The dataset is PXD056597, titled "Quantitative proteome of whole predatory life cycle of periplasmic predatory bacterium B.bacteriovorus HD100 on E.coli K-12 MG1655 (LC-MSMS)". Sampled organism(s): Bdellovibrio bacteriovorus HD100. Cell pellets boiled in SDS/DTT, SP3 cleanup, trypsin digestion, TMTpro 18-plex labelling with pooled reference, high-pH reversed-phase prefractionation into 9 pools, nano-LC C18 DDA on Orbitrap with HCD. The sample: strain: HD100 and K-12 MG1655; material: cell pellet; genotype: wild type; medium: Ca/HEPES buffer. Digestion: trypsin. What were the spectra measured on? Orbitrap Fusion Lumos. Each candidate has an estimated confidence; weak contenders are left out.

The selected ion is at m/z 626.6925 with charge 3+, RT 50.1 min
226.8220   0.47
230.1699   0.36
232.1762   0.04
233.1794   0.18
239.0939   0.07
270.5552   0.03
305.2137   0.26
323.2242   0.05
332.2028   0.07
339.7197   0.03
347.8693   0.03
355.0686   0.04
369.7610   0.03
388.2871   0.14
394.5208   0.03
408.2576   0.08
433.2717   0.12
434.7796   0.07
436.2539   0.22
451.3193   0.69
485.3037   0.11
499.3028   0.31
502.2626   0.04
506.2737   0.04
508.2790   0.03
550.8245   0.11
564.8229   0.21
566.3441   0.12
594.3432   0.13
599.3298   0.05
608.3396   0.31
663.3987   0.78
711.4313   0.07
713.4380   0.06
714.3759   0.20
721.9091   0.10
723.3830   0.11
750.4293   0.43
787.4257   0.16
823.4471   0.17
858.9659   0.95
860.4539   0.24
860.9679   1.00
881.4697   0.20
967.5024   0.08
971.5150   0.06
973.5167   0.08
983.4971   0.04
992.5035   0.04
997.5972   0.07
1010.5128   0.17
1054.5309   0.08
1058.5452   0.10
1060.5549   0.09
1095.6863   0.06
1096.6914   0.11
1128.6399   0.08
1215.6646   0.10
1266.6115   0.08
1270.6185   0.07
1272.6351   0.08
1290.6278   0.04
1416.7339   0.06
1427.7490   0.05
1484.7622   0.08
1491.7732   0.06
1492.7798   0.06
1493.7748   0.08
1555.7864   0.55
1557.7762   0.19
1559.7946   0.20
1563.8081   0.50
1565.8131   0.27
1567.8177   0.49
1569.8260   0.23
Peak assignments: y3 663.3987 | y1 451.3193 | y4 750.4293 | b3++ 499.3028 | b5++ 608.3396 | cleaved tag 305.2137 | b1 436.2539 | b4++ 564.8229 | b7++ 714.3759 | y5 881.4697 | y6 1010.5128 | y2 566.3441 | b5 1215.6646 | y7++ 721.9091 | b4 1128.6399 | a1 408.2576 | b3 997.5972 | b2++ 434.7796 | y3++ 332.2028 | b5-H2O++ 599.3298 | b7 1427.7490 | y6-H2O 992.5035
Ranking:
- [TMTpro]-MK[TMTpro]EMSPDK[TMTpro] (0.99)
PTMs: a TMTpro tag on the N-terminus, a TMTpro tag on K2 and a TMTpro tag on K8
Elemental formula: C63[13C]21H143N13[15N]6O23S2
Error: -0.8 ppm
Share of listed intensity explained: 35%
Cleavages seen: 7 of 7
From protein: RNA signal recognition particle (ybaA, Q6MH99)
Residues: 93-100
Species: Bdellovibrio bacteriovorus
Neutral mass: 1877.056 Da
Stretches of unproven order: none